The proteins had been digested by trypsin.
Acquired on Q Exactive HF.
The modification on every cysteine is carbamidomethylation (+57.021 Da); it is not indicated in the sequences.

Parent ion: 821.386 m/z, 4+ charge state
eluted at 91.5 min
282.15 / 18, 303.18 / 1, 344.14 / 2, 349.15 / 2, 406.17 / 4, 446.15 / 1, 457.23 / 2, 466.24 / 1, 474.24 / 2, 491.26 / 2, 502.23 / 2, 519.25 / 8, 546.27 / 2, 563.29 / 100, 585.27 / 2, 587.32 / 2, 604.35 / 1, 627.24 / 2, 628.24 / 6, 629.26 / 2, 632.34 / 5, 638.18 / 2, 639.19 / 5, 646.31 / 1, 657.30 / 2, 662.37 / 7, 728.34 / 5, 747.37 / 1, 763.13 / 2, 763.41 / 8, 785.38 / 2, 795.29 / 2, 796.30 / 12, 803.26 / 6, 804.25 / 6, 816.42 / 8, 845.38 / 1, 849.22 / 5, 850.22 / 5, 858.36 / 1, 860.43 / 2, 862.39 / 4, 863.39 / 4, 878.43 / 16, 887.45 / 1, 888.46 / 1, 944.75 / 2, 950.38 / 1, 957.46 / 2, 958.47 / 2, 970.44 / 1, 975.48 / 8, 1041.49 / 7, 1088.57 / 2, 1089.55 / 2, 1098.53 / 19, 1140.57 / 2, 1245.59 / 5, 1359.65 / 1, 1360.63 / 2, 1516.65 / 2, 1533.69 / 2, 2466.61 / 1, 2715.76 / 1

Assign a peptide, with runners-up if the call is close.
GYQGLIDDLLNSDEYLNNFGYDTVPYQR, 0.99

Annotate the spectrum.
563.29 y4, 1098.53 y9, 282.15 y4(2+), 878.43 y7, 763.41 y6, 975.48 b9, 519.25 b5, 662.37 y5, 1041.49 y8, 728.34 y12-18(2+), 632.34 b6, 1245.59 y10, 863.39 b8 iso1, 862.39 b8, 406.17 b4, 546.27 y4-17, 457.23 internal LIDD, 1088.57 b10, 860.43 y7-18, 344.14 internal IDD, 491.26 a5, 349.15 b3, 957.46 b9-18, 785.38 y13-17(2+), 1533.69 b14, 502.23 b5-17, 303.18 y2, 466.24 y3, 1359.65 y11, 604.35 a6, 747.37 b7, 446.15 internal NSDE

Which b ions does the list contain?
b3, b4, b5, b6, b7, b8, b9, b10 and b14.

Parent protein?
Phycobilisome rod-core linker polypeptide CpcG (cpcG, P73093), residues 133 to 160.